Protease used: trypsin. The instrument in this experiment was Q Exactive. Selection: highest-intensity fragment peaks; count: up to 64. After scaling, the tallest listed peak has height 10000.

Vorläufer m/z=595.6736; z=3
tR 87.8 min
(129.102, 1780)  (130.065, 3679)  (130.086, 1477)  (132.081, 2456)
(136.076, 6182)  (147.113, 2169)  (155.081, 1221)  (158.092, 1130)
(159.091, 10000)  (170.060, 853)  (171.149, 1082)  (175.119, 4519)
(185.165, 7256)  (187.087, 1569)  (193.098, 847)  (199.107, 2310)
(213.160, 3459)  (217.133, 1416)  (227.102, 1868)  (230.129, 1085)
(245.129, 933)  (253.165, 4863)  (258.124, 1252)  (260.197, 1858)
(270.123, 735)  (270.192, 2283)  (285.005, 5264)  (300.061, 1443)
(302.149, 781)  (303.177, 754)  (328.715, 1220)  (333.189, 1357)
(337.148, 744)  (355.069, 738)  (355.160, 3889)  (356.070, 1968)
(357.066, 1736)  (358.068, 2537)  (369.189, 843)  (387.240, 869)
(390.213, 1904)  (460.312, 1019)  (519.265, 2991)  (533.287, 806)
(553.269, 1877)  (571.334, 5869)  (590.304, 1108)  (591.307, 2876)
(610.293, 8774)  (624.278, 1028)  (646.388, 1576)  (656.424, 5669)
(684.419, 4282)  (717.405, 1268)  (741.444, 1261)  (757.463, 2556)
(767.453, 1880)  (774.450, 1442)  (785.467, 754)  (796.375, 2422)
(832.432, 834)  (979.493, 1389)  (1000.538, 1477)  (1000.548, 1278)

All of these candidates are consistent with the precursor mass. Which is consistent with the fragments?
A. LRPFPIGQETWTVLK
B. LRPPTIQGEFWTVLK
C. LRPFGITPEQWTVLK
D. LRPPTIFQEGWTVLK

C, sequence LRPFGITPEQWTVLK. The number of matched b and y ions is 5 for A, 5 for B, 10 for C and 5 for D.

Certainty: almost certain
Matched peaks: y(1)-H2O = 129.102, y(1)-NH3 = 130.086, y(1) = 147.113, imm W = 159.091, b(3)-H2O^2 = 175.119, b(2)-NH3 = 253.165, y(2) = 260.197, b(2) = 270.192, int. PFG = 302.149, int. PEQ-H2O = 337.148, int. PEQ = 355.160, y(4) = 460.312, b(5) = 571.334, y(5) = 646.388, a(6) = 656.424, b(6) = 684.419, b(7)-H2O = 767.453, y(6) = 774.450, b(7) = 785.467, y(8) = 1000.548